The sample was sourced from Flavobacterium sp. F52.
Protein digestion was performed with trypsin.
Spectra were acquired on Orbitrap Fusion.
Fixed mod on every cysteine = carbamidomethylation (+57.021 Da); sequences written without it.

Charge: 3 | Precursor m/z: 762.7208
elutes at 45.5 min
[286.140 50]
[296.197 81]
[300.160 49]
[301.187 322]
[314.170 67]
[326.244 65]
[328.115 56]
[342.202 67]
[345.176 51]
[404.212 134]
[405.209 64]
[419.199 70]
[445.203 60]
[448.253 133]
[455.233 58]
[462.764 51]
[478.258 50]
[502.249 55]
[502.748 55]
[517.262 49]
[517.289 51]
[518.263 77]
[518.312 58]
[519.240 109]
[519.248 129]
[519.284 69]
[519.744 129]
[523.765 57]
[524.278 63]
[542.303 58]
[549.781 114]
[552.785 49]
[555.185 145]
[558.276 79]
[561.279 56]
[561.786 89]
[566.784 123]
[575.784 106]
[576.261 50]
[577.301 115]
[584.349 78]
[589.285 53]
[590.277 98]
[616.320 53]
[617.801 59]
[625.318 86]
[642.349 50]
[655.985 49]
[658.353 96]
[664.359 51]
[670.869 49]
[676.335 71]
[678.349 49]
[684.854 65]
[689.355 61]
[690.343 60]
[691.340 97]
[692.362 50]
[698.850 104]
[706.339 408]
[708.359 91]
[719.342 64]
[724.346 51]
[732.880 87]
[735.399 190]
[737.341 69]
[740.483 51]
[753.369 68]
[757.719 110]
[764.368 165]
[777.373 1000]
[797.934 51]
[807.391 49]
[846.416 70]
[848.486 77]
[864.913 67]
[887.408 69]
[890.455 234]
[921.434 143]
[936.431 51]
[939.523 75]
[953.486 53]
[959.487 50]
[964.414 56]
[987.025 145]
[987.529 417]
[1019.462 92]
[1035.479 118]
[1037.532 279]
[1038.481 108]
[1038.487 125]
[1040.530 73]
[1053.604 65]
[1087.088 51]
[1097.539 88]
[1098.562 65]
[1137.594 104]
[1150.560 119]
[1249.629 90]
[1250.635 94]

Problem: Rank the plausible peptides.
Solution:
#1 TKDFSLDETLVFLAEEFPGK, 99%

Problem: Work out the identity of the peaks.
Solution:
mz,ion
777.373,y7
706.339,y6
301.187,y3
1037.532,y9
890.455,y8
448.253,y4
519.744,b9++ isotope
566.784,b10-H2O++
1150.560,b10
577.301,y5
519.240,b9++
575.784,b10++
698.850,b12++
1250.635,b11 isotope
1019.462,b9-H2O
1249.629,b11
625.318,b11++
314.170,internal LAE
690.343,b12-NH3++
616.320,b11-H2O++
345.176,b3
936.431,b8
692.362,b6
807.391,b7